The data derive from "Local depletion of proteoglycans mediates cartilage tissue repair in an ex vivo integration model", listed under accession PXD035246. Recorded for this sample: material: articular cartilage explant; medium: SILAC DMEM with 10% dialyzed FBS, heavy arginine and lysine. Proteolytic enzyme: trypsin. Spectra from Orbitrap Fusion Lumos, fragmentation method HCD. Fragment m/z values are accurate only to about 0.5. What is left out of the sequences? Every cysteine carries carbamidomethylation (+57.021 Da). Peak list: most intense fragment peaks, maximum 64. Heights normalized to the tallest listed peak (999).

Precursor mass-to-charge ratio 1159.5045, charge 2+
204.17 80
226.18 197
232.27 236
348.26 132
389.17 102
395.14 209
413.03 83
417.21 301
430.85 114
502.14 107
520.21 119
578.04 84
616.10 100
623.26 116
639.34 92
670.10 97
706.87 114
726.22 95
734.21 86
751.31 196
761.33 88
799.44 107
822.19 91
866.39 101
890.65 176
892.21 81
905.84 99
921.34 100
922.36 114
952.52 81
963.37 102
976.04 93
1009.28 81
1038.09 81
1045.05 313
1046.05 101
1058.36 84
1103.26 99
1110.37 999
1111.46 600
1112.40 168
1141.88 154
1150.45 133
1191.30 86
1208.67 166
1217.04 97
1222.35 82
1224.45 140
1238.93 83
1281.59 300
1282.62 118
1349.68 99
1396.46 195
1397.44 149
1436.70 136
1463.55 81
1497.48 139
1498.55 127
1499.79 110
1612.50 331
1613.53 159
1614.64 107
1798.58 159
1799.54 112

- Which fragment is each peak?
  * 232.27 = y2
* 395.14 = y3
* 623.26 = y5
* 751.31 = y6
* 866.39 = y7
* 1110.37 = y9
* 1224.45 = y10
* 1281.59 = y11
* 1396.46 = y12
* 1497.48 = y13
* 1612.50 = y14
* 1798.58 = y15
* 1038.09 = y17²⁺
* 520.21 = b5
* 922.36 = b8
* 734.21 = y6-NH3
* 226.18 = b3-H2O
* 502.14 = b5-H2O
* 1191.30 = b11-NH3
* 1009.28 = a9
* 1150.45 = precursor-H2O²⁺
* 1111.46 = y9+i
* 1282.62 = y11+i
* 1397.44 = y12+i
* 1498.55 = y13+i
* 1613.53 = y14+i
* 1799.54 = y15+i

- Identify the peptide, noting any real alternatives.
  - ATAFEWDTDGNPFDQDIYGR: almost certain